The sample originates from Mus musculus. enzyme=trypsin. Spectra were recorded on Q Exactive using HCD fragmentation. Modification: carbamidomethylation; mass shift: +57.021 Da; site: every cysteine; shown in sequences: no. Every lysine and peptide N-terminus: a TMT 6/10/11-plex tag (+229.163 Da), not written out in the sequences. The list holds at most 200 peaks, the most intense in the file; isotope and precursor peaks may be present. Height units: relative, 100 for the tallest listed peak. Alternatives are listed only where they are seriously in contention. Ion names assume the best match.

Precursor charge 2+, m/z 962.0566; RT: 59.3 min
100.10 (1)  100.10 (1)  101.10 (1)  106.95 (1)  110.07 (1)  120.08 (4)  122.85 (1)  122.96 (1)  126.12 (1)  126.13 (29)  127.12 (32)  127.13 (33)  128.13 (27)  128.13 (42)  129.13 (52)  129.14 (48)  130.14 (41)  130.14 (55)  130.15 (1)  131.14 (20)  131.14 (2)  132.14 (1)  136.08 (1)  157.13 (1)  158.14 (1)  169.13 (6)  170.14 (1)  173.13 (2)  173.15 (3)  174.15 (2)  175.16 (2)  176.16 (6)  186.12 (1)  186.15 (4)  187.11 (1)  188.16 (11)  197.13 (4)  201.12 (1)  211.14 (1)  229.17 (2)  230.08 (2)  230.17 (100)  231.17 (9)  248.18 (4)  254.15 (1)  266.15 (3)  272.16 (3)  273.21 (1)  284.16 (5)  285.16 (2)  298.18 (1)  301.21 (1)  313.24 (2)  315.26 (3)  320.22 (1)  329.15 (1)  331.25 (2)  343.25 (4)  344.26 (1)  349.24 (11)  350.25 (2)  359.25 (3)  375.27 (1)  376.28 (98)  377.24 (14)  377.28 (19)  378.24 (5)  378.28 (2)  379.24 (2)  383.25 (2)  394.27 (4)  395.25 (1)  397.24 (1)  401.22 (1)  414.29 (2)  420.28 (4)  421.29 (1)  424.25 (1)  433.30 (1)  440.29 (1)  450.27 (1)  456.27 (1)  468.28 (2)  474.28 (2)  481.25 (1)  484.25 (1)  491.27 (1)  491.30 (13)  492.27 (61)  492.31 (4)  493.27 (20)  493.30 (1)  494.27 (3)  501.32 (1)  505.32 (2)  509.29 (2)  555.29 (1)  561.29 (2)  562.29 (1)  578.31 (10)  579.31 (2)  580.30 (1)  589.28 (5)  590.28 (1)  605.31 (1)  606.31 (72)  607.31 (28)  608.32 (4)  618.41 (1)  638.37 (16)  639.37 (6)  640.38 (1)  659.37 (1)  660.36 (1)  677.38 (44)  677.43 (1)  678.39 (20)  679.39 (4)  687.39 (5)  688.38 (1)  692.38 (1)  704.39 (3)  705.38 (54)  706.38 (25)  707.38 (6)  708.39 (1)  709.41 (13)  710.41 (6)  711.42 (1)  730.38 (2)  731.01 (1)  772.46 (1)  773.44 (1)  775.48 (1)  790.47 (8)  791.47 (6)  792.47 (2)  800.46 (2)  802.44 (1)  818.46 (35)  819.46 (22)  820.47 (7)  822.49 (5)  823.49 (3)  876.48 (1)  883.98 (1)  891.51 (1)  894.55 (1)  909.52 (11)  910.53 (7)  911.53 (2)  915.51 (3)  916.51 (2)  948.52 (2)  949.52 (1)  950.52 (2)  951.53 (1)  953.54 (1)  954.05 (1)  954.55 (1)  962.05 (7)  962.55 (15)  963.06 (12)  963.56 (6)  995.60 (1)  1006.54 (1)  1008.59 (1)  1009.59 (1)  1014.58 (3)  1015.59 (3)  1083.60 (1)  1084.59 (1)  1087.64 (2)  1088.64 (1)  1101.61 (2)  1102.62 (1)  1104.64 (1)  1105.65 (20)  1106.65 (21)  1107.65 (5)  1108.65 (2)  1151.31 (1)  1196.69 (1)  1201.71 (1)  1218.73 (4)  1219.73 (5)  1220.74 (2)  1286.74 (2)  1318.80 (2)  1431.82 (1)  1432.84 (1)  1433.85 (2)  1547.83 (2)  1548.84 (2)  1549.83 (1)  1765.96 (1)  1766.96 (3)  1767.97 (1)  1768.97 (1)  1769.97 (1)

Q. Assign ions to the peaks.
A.
120.08 imm(F)
126.12 reporter
126.13 reporter
127.12 reporter
127.13 reporter
128.13 reporter
128.13 reporter
129.13 reporter
129.14 reporter
130.14 reporter
130.14 reporter
130.15 reporter
131.14 reporter
131.14 reporter
132.14 reporter isotope
169.13 int(PV-CO)
170.14 int(PV-CO) isotope
173.13 int(SL-CO)
187.11 int(VS)
197.13 int(PV)
201.12 int(SL)
211.14 int(LP)
230.08 int(DN)
230.17 whole tag
231.17 whole tag isotope
254.15 int(SLA-H2O)
266.15 int(PVS-H2O)
272.16 int(SLA)
284.16 int(PVS)
285.16 int(PVS) isotope
329.15 int(DNV)
349.24 a1
350.25 a1 isotope
359.25 y1-NH3
376.28 y1
377.24 b1
377.28 y1 isotope
378.24 b1 isotope
378.28 y1 2nd isotope
397.24 int(LPVS)
468.28 int(PVSLA)
474.28 y2-NH3
491.30 y2
492.27 b2
492.31 y2 isotope
493.27 b2 isotope
493.30 y2 2nd isotope
494.27 b2 2nd isotope
578.31 a3
589.28 b3-NH3
590.28 b3-NH3 isotope
606.31 b3
607.31 b3 isotope
608.32 b3 2nd isotope
638.37 y3
639.37 y3 isotope
640.38 y3 2nd isotope
677.38 a4
678.39 a4 isotope
679.39 a4 2nd isotope
692.38 y4-NH3
705.38 b4
706.38 b4 isotope
707.38 b4 2nd isotope
709.41 y4
710.41 y4 isotope
711.42 y4 2nd isotope
790.47 a5
791.47 a5 isotope
792.47 a5 2nd isotope
800.46 b5-H2O
818.46 b5
819.46 b5 isotope
820.47 b5 2nd isotope
822.49 y5
823.49 y5 isotope
891.51 y6-H2O
909.52 y6
910.53 y6 isotope
911.53 y6 2nd isotope
915.51 b6
916.51 b6 isotope
953.54 parent-NH3++
954.05 parent-NH3++ isotope
954.55 parent-NH3++ 2nd isotope
962.05 parent++
962.55 parent++ isotope
963.06 parent++ 2nd isotope
963.56 parent++ 3rd isotope
1008.59 y7
1009.59 y7 isotope
1014.58 b7
1015.59 b7 isotope
1083.60 b8-H2O
1084.59 b8-NH3
1087.64 y8-H2O
1088.64 y8-H2O isotope
1101.61 b8
1102.62 b8 isotope
1105.65 y8
1106.65 y8 isotope
1107.65 y8 2nd isotope
1108.65 y8 3rd isotope
1196.69 b9-H2O
1201.71 y9-NH3
1218.73 y9
1219.73 y9 isotope
1220.74 y9 2nd isotope
1547.83 b12
1548.84 b12 isotope
1549.83 b12 2nd isotope

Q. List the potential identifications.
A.
#1 FDNVLPVSLAFDK: very strong

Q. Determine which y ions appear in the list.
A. y1, y2, y3, y4, y5, y6, y7, y8 and y9.

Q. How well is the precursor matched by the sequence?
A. A theoretical m/z of 962.0532 puts the error at +3.5 ppm.

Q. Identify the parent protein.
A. Ubiquitin-like modifier-activating enzyme ATG7 (Atg7, Q9D906), residues 628 to 640.